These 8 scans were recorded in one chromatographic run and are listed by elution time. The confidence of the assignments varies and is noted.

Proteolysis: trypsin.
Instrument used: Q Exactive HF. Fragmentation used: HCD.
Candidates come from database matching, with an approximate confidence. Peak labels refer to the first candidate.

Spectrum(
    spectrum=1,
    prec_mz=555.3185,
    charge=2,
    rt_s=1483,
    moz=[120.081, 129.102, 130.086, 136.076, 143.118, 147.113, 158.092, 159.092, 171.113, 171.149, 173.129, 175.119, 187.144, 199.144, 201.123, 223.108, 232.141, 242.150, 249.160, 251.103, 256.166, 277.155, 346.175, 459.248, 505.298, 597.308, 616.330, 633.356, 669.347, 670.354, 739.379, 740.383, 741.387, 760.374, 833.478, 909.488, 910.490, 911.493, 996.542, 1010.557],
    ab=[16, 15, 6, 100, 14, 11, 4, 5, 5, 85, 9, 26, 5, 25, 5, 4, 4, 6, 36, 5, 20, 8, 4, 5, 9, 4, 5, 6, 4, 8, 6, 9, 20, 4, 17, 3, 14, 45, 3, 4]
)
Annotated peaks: 147.113 y1 +K | 505.298 y5 | 633.356 y6 +Q | 833.478 y8 +SI | 996.542 y9 +Y | 277.155 b2 +LY | 129.102 y1-H2O | 130.086 y1-NH3 | 616.330 y6-NH3 | 346.175 b3-H2O | 249.160 a2 | 136.076 Y immonium
Best candidate: LYSIQGTSLK
Assignment confidence: 0.75
Could also be: something else (0.25)

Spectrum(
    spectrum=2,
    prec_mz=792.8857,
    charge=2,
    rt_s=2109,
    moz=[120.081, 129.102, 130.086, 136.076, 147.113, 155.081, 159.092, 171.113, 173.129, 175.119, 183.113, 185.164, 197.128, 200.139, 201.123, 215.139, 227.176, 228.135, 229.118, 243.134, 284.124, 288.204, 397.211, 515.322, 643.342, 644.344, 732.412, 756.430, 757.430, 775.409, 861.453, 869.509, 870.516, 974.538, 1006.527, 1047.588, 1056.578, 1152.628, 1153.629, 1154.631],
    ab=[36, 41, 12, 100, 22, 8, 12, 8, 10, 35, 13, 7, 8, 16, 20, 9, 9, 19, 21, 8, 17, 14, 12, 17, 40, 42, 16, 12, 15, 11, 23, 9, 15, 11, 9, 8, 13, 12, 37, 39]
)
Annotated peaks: 175.119 y1 +R | 288.204 y2 +I | 732.412 y6 | 861.453 y7 +E | 974.538 y8 +L | 644.344 y5-NH3 | 136.076 Y immonium
Best candidate: YGDTGNLEAMELIR isolated at M+3
Assignment confidence: 0.80
Could also be: something else (0.20)

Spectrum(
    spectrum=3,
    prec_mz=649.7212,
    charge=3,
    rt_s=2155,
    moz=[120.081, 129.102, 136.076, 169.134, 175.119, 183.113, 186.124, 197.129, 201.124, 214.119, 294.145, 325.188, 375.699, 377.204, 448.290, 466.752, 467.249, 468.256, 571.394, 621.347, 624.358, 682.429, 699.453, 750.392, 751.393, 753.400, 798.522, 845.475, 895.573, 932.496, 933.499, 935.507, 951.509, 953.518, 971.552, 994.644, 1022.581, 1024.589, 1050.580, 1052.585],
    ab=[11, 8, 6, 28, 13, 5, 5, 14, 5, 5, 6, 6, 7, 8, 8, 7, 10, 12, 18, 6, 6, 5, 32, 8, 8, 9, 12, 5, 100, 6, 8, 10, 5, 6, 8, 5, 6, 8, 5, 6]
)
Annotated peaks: 175.119 y1 +R | 571.394 y5 | 699.453 y6 +Q | 798.522 y7 +V | 895.573 y8 +P | 448.290 y8 2+ | 994.644 y9 +V | 621.347 b5 | 750.392 b6 +E | 375.699 b6 2+ | 682.429 y6-NH3 | 932.496 b8-H2O | 466.752 b8-H2O 2+ | 169.134 int(VP-CO) | 183.113 int(VT-H2O) | 197.129 int(VP) | 201.124 int(VT) | 325.188 int(PVQ) | 467.249 b8-H2O 2+ M+1 | 751.393 b6 M+1 | 933.499 b8-H2O M+1
Best candidate: DRHIVEVTVPVQGILLR isolated at M+3
Assignment confidence: 0.99

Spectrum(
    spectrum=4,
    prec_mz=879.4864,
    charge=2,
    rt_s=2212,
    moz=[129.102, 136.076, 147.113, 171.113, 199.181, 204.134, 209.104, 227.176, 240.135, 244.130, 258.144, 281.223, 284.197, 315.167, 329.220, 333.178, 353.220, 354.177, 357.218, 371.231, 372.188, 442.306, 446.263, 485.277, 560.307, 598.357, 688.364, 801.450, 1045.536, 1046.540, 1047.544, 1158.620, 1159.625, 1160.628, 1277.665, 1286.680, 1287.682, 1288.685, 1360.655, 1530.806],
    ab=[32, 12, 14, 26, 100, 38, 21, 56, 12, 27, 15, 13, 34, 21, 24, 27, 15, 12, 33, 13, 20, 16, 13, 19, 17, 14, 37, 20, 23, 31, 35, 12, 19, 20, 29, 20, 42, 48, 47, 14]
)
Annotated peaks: 147.113 y1 +K | 204.134 y2 +G | 333.178 y3 +E | 446.263 y4 +I | 560.307 y5 +N | 688.364 y7 +GA | 801.450 y8 +L | 1045.536 y10 +N[Deamidated]E | 1158.620 y11 +I | 1286.680 y13 +GA | 227.176 b2 +IL | 371.231 b4 +SG | 598.357 b7 +VGA | 129.102 y1-H2O | 315.167 y3-H2O | 353.220 b4-H2O | 199.181 a2 | 171.113 int(LG) | 240.135 int(LSG-H2O) | 244.130 int(SGV) | 258.144 int(LSG) | 357.218 int(LSGV) | 1046.540 y10 M+1 | 1047.544 y10 M+2 | 1159.625 y11 M+1 | 1160.628 y11 M+2 | 1287.682 y13 M+1 | 1288.685 y13 M+2
Best candidate: ILSGVGAIN[Deamidated]ELGANIEGK isolated at M+2
Assignment confidence: 0.90

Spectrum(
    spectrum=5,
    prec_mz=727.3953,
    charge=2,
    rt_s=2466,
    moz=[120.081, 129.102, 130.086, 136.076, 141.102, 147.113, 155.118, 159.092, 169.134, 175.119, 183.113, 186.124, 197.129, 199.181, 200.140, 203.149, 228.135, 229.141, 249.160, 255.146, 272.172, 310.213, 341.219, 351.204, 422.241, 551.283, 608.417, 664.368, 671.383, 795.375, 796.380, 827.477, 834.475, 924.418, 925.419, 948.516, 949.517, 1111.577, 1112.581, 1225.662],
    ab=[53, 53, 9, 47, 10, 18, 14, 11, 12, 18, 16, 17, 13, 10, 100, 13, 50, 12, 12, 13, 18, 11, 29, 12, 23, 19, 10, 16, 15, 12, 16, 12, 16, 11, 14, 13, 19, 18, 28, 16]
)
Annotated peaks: 147.113 y1 +K | 351.204 y3 +GF | 422.241 y4 +A | 551.283 y5 +E | 664.368 y6 +I | 834.475 y8 +GL | 228.135 b2 +NL | 341.219 b3 +L | 129.102 y1-H2O | 130.086 y1-NH3 | 200.140 a2 | 120.081 F immonium | 136.076 Y immonium
Best candidate: NLLYN[Deamidated]GLIEAGFK isolated at M+1
Assignment confidence: 0.80
Could also be: NLLYNGLIEAGFK isolated at M+2 (0.10)
Either deamidation, or the instrument picked a heavier isotope.

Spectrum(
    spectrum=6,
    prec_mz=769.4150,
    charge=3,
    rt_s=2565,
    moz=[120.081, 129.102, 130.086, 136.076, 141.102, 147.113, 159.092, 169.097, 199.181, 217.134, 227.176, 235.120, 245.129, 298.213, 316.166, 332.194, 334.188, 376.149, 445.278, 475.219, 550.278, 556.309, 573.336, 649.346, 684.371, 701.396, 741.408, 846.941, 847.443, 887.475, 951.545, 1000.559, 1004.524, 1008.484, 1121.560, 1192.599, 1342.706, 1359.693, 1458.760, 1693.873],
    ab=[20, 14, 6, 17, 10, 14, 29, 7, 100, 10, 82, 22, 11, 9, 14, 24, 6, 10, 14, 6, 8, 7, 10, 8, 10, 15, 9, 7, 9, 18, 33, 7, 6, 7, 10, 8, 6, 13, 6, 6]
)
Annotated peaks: 147.113 y1 +K | 332.194 y3 +GQ | 445.278 y4 +I | 573.336 y5 +Q | 701.396 y6 +Q | 887.475 y7 +W | 1000.559 y8 +L | 1359.693 y11 +TEE | 1458.760 y12 +V | 846.941 y14 2+ +PH | 1004.524 y17 2+ +PFA | 227.176 b2 +LL | 298.213 b3 +A | 129.102 y1-H2O | 130.086 y1-NH3 | 556.309 y5-NH3 | 684.371 y6-NH3 | 199.181 a2 | 141.102 int(AP-CO) | 169.097 int(AP) | 217.134 int(PF-CO) | 235.120 int(PH) | 245.129 int(PF) | 316.166 int(APF) | 334.188 int(PHV) | 550.278 int(PFAPH) | 649.346 int(PFAPHV) | 120.081 F immonium | 159.092 W immonium | 847.443 y14 2+ M+1
Best candidate: LLAPFAPHVTEELWQQIGQK isolated at M+1
Assignment confidence: 0.99

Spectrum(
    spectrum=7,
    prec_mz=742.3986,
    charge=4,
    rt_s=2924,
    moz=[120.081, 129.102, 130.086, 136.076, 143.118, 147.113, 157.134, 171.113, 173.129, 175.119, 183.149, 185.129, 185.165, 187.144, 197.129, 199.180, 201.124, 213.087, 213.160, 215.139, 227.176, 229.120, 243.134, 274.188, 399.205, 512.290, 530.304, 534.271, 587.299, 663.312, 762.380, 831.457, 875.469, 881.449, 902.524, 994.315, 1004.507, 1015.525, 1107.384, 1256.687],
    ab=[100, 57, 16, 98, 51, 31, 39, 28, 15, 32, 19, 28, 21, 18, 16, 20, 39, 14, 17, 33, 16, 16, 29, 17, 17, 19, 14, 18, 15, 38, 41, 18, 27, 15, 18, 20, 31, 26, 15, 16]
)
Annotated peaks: 147.113 y1 +K | 587.299 y5 | 1015.525 y9 | 185.129 b2 +AL | 530.304 b5 +MTI | 129.102 y1-H2O | 130.086 y1-NH3 | 399.205 b4-H2O | 512.290 b5-H2O | 157.134 a2
Best candidate: ALMTIIVVGGGPTGIEEAGAISELVHTAMK isolated at M+1
Assignment confidence: 0.60
Could also be: something else (0.40)

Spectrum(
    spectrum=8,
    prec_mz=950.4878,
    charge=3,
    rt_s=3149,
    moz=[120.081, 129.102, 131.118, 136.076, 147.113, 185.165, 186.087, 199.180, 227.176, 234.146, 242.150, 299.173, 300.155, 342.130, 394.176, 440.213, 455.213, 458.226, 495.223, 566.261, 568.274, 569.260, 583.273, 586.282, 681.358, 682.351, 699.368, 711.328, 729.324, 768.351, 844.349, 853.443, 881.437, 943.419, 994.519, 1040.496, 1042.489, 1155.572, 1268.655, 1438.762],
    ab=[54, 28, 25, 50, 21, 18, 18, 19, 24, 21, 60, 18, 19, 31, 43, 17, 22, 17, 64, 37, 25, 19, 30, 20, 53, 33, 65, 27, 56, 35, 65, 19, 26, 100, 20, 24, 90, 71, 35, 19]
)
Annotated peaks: 147.113 y1 +K | 234.146 y2 +S | 394.176 y3 +C[Carbamidomethyl] | 495.223 y4 +T | 566.261 y5 +A | 729.324 y6 +Y | 844.349 y7 +D | 943.419 y8 +V | 1042.489 y9 +V | 1155.572 y10 +L | 1268.655 y11 +L | 1438.762 y13 +GL | 242.150 b2 +LQ | 458.226 b4 +TN[Deamidated] | 586.282 b6 +GA | 699.368 b7 +L | 1040.496 b10 +PDE | 129.102 y1-H2O | 440.213 b4-H2O | 568.274 b6-H2O | 569.260 b6-NH3 | 681.358 b7-H2O | 186.087 int(QG) | 199.180 int(LL-CO) | 227.176 int(LL) | 299.173 int(QGL) | 342.130 int(PDE) | 455.213 int(LPDE) | 583.273 int(PDELQ) | 711.328 int(PDELQQ) | 136.076 Y immonium
Best candidate: LQTN[Deamidated]GALPDELQQGLLLVVDYATC[Carbamidomethyl]SK isolated at M+2
Assignment confidence: 0.90